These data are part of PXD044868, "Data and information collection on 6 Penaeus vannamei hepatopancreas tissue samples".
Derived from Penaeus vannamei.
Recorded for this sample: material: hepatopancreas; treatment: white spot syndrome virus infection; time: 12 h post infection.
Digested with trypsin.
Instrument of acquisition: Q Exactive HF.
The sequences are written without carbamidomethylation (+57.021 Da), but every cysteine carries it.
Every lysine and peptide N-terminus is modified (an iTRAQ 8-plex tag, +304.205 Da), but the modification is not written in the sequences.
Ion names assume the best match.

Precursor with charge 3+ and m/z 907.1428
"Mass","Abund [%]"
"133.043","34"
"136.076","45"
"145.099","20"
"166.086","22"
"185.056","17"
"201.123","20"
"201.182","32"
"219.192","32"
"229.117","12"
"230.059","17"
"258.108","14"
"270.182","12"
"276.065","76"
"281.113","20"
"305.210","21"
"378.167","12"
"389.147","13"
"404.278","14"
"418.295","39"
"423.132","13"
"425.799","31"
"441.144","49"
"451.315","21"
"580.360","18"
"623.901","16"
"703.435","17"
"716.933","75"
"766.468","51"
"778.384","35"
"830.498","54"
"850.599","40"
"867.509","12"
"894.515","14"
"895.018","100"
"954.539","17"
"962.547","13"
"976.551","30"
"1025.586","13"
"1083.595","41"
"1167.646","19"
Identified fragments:
| m/z | ion |
|---|---|
| 133.04 | imm C(cam) |
| 136.08 | imm Y |
| 166.09 | y1 |
| 201.12 | internal EV-28 |
| 229.12 | internal EV |
| 258.11 | internal QE |
| 276.07 | internal CD |
| 281.11 | y2 |
| 305.21 | cleaved tag |
| 378.17 | internal YVD |
| 389.15 | internal DIC |
| 418.30 | b1 |
| 423.13 | y3-18 |
| 425.80 | b2^2 |
| 441.14 | y3 |
| 623.90 | b6^2 |
| 716.93 | b8^2 |
| 766.47 | b9^2 |
| 830.50 | b10^2 |
| 850.60 | b2 |
| 895.02 | b11^2 |
| 976.55 | b12^2 |
| 1083.60 | b14^2 |
Top hit: IKPEGIGEVQEYVDICDF 0.99
Mods: only the fixed ones
Molecular formula: C108[13C]14H191N27[15N]2O38S
Theoretical neutral mass: 2718.4036 Da
Bonds covered: 12 of 17
Protein's organism: Penaeus vannamei
Precursor neutral mass: 2718.407 Da
Specificity: one end was not made by the enzyme